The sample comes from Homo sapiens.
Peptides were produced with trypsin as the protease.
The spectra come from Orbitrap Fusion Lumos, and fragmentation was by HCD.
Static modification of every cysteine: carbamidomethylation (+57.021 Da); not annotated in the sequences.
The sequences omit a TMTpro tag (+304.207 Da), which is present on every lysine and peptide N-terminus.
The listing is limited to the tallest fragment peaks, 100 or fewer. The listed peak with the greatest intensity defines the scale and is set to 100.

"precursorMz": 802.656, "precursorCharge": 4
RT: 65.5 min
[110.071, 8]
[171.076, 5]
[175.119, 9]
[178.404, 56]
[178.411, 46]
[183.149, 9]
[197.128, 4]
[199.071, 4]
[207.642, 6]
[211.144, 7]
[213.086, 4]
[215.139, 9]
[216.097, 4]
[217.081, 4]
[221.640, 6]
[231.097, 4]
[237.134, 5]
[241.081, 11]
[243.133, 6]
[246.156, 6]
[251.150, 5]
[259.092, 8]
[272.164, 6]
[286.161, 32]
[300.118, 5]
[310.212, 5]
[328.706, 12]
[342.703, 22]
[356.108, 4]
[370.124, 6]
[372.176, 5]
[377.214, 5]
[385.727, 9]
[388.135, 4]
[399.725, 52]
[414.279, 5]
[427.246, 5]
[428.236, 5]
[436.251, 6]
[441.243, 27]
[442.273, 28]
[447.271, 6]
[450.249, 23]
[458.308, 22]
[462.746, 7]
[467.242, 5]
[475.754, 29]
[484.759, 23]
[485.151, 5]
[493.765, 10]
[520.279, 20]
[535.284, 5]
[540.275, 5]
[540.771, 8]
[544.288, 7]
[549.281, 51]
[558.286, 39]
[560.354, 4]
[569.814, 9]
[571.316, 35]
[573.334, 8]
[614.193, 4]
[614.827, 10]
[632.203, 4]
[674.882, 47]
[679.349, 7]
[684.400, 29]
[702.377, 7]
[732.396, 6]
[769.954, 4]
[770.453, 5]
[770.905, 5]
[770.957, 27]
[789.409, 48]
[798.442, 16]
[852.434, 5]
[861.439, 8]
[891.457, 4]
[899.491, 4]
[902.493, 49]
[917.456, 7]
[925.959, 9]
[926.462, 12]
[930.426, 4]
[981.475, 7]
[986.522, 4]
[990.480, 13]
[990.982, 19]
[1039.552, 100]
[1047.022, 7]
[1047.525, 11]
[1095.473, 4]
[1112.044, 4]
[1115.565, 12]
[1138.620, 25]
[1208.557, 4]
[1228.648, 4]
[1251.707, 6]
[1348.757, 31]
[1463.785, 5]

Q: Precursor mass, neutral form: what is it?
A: Using (m/z − 1.00728) × 4, the mass is 3206.595 Da.

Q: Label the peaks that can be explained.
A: 175.12 y1 +R; 246.16 y2 +A; 458.31 y4 +VI; 573.33 y5 +D; 702.38 y6 +E; 789.41 y7 +S; 902.49 y8 +L; 1039.55 y9 +H; 520.28 y9++; 1138.62 y10 +V; 569.81 y10++; 1251.71 y11 +L; 1348.76 y12 +P; 674.88 y12++; 1463.79 y13 +D; 732.40 y13++; 861.44 y15++ +EE; 925.96 y16++ +E; 990.48 y17++ +E; 1047.02 y18++ +I; 442.27 b1 +H; 221.64 b1++; 571.32 b2 +E; 286.16 b2++; 684.40 b3 +L; 342.70 b3++; 798.44 b4 +N; 399.73 b4++; 899.49 b5 +T; 450.25 b5++; 986.52 b6 +S; 493.77 b6++; 1115.57 b7 +E; 558.29 b7++; 1228.65 b8 +I; 614.83 b8++; 679.35 b9++ +E; 930.43 b13++; 852.43 y15-H2O++; 981.48 y17-H2O++; 441.24 b5-H2O++; 484.76 b6-H2O++; 549.28 b7-H2O++; 414.28 a1; 183.15 PL-CO internal; 199.07 SE-H2O internal; 211.14 PL internal; 213.09 DP internal; 215.14 EL-CO internal; 216.10 NT internal; 217.08 SE internal; 231.10 EE-CO internal; 237.13 VH internal; 241.08 EE-H2O internal; 243.13 EL internal; 251.15 HL internal; 259.09 EE internal; 310.21 PLV internal; 370.12 EEE-H2O internal; 372.18 EIE internal; 388.14 EEE internal; 447.27 PLVH internal; 560.35 PLVHL internal; 110.07 Imm-H; 926.46 y16++ 13C; 990.98 y17++ 13C; 1047.53 y18++ 13C

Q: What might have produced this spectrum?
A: HELNTSEIEEEEDPLVHLSEDVIAR
Match probability: 99%

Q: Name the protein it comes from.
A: E3 ubiquitin-protein ligase UBR2 (UBR2, Q8IWV8), residues 166 to 190.

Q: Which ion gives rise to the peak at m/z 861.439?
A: The signal at m/z 861.439 is annotated y15++: the last 15 residues (EEDPLVHLSEDVIAR), charge 2+.